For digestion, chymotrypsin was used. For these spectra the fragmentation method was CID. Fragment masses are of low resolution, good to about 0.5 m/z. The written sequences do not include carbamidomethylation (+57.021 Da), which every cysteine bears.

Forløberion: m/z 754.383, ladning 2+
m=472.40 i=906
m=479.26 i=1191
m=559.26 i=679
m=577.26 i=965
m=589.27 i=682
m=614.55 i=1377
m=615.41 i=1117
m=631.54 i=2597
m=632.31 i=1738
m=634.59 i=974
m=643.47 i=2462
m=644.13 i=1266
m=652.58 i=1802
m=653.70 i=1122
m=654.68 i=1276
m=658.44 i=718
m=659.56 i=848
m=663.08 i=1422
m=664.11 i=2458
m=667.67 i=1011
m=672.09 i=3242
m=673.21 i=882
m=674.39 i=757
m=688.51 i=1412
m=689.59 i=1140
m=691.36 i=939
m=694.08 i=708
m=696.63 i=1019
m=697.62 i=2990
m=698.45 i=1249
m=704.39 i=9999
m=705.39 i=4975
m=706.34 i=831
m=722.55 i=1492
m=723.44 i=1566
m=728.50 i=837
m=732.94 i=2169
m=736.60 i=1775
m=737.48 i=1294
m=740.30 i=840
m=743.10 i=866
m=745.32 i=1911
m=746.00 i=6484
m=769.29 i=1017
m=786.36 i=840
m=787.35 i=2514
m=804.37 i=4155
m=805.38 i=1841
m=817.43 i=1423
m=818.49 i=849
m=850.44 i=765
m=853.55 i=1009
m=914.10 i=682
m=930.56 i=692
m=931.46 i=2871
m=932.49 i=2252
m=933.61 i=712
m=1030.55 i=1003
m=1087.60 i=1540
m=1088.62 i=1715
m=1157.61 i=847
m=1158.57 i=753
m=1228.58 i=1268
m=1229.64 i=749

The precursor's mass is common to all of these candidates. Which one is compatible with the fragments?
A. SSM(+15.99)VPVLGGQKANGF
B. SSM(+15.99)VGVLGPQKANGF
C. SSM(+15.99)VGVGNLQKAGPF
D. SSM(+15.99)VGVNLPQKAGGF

(D)

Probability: 0.99
Identified fragments: 704.39 -> y7, 705.39 -> y7 isotope, 804.37 -> b8, 672.09 -> b14(2+), 931.46 -> y9, 787.35 -> b8-17, 745.32 -> precursor-18(2+), 805.38 -> b8 isotope, 1087.60 -> y11, 817.43 -> y8, 1228.58 -> b12, 479.26 -> y5, 1030.55 -> y10, 577.26 -> b6, 691.36 -> b7, 818.49 -> y8 isotope, 1157.61 -> b11, 786.36 -> b8-18, 1158.57 -> b11 isotope, 1229.64 -> b12 isotope, 589.27 -> y6-18, 559.26 -> b6-18